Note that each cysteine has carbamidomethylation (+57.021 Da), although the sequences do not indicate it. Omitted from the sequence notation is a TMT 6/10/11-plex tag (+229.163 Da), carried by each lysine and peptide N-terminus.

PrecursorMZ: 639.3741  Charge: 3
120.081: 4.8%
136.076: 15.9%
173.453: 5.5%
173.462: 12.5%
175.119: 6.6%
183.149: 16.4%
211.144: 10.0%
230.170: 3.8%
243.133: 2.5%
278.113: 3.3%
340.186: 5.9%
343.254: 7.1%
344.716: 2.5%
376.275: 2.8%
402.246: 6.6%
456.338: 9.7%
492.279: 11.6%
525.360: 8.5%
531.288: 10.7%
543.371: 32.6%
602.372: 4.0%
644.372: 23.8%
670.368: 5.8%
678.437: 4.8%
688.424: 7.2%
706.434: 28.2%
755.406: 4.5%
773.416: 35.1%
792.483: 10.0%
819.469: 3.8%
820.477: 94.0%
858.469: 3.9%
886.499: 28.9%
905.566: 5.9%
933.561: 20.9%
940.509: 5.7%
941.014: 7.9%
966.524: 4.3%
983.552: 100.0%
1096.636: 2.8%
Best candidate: LLSYNLPLELENLR - 99%
Bonds covered: 12 of 13; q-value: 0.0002; Source protein: Choline kinase alpha (CHKA, P35790); Position in protein: 277-290; Taxon: Homo sapiens; Neutral mass: 1915.100 Da
Peak labels: 136.08 imm Y | 175.12 y1 | 183.15 int(LP-CO) | 211.14 int(LP) | 230.17 tag ion | 243.13 int(LE) | 278.11 int(YN) | 340.19 int(PLE) | 343.25 b1 | 402.25 y3 | 456.34 b2 | 492.28 y8²⁺ | 525.36 b3-H2O | 531.29 y4 | 543.37 b3 | 644.37 y5 | 678.44 a4 | 688.42 b4-H2O | 706.43 b4 | 755.41 y6-H2O | 773.42 y6 | 792.48 a5 | 820.48 b5 | 886.50 y7 | 905.57 a6 | 933.56 b6 | 966.52 y8-NH3 | 983.55 y8 | 1096.64 y9

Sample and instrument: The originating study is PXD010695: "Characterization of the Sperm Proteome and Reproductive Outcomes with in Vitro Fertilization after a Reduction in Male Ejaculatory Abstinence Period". The sample under study is from Homo sapiens. Experimental condition: material: sperm from semen; clinical group: normal. Proteolytic enzyme: trypsin. Spectra were recorded on Orbitrap Fusion using HCD fragmentation.